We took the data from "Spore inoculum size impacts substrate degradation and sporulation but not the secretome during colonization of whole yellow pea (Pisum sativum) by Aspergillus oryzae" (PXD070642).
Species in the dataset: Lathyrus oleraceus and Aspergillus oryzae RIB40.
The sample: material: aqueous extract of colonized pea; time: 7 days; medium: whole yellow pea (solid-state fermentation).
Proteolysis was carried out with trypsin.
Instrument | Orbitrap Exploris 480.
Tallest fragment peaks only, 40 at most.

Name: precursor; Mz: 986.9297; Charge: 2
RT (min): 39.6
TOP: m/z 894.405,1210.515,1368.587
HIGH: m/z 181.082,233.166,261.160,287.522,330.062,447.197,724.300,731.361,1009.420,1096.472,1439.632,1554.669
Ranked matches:
#1 IFGTDAGTNSDGINSC[Carbamidomethyl]TDK [probable, 90%]
Formula: C79H125N23O34S; Precursor mass error: -1.6 ppm; Protein match: Probable beta-glucosidase F (bglF, Q2UN12); Location: 426-444; Precursor neutral mass: 1971.845 Da; Residues the ladder does not order: I1-F2, G3-T4, G7-T8, G12-I13, N14-K19
Peak assignments:
724.300  y6
894.405  y8
1009.420  y9
1096.472  y10
1210.515  y11
1368.587  y13
1439.632  y14
1554.669  y15
261.160  b2
233.166  a2